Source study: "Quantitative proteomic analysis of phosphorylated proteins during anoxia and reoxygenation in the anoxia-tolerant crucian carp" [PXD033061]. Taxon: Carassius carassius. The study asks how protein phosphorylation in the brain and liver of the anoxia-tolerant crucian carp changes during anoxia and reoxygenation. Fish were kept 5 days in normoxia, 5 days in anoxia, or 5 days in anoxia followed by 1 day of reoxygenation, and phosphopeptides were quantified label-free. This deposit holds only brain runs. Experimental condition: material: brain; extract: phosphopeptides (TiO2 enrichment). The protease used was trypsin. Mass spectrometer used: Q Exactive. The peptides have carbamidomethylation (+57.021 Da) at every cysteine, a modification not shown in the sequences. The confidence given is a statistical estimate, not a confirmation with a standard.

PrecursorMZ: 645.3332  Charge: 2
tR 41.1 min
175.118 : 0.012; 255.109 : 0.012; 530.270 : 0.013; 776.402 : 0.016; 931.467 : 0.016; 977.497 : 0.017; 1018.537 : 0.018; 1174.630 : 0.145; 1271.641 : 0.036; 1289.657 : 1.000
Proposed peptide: DRLEFVGNPSR, 0.99
Modified residues: none | Formula: C55H88N18O18 | Precursor error: -0.4 ppm | Matched intensity: 96% | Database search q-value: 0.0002 | Protein: Myelin protein P0 isoform X1 (mpz, A0A6P6RNB8) | Location: 89-99 | Observed mass: 1288.652 Da | Stretches of unproven order: L3-E4, F5-V6, G7-N8, P9-S10
Peak labels:
175.118: y1
255.109: b2-NH3
530.270: y5
776.402: y7
931.467: b8
1018.537: y9
1174.630: y10
1289.657: precursor